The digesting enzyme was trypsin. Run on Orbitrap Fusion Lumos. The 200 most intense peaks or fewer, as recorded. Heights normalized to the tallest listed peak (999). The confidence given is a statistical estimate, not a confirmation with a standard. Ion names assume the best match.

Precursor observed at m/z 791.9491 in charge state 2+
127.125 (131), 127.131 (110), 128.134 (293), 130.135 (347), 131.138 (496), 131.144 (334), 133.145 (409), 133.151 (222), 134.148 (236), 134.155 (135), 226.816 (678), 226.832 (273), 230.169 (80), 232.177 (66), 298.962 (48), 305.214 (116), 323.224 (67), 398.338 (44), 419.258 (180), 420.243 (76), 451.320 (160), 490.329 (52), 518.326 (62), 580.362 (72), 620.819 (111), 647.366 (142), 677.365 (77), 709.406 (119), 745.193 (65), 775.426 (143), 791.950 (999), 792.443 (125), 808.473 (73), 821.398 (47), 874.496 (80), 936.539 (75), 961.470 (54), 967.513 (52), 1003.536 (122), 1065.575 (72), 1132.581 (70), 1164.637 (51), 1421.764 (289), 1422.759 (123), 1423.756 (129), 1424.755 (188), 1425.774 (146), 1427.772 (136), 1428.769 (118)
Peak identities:
precursor(2+) 791.950
reporter ion 131.138
reporter ion 133.145
reporter ion 130.135
reporter ion 131.144
reporter ion 128.134
reporter ion 134.148
reporter ion 133.151
b1 419.258
y1 451.320
b4 775.426
b3 647.366
reporter ion 134.155
reporter ion 127.125
b6 1003.536
y3 709.406
tag ion 305.214
reporter ion 127.131
b5 874.496
y5 936.539
y4 808.473
y2 580.362
y6 1065.575
b7 1132.581
b2 518.326
a2 490.329
y7 1164.637
Proposed sequence: (tmtpro)-NVEQVEEK(tmtpro) (0.99)
Mods: a TMTpro tag on the N-terminus and a TMTpro tag on K8 | Chemical formula: C56[13C]14H117N13[15N]4O23 | Precursor error: -1.4 ppm | Matched intensity: 64% | Cleavages seen: 7 of 7 | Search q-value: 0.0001 | Residues the ladder does not order: none